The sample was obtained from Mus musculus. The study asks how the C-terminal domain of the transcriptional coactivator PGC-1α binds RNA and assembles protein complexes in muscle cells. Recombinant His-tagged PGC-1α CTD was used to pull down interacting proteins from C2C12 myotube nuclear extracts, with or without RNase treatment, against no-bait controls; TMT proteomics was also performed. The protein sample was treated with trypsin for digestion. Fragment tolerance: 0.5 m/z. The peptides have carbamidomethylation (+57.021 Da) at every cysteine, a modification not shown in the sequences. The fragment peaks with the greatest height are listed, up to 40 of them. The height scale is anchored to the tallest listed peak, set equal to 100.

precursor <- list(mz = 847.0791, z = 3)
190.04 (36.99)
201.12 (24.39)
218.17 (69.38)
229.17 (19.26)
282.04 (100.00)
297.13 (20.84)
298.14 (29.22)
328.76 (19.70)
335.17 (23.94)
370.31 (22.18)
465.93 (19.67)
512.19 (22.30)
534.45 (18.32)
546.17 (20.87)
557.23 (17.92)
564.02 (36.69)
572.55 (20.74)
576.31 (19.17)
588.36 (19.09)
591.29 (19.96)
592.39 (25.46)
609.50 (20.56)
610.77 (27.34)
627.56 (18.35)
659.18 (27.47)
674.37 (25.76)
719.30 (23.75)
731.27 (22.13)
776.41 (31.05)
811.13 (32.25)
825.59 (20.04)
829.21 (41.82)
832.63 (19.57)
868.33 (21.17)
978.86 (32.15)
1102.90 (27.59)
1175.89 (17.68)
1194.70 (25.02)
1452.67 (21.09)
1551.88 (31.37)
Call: [Acetyl]-M[Oxidation]EGEAVEAIVEESETFIKGKER (90%)
Modified residues: acetylation on the N-terminus and oxidation on M1
Chemical formula: C108H175N27O41S
Calculated mass: 2538.2159 Da
Explained intensity: 22%
Bond coverage: 7 of 21
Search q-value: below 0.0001
Protein: Transcriptional repressor CTCF (Ctcf, Q61164)
Precursor neutral mass: 2538.215 Da
Residues whose order the peaks leave open: E2-A5, V6-E7, A8-I9, S13-E14, T15-R22
Matched peaks:
b1: 190.04
b5: 576.31
y13^2+: 776.41
y15^2+: 868.33
y8: 978.86
y21^2+: 1175.89
y10: 1194.70
y12: 1452.67
y13: 1551.88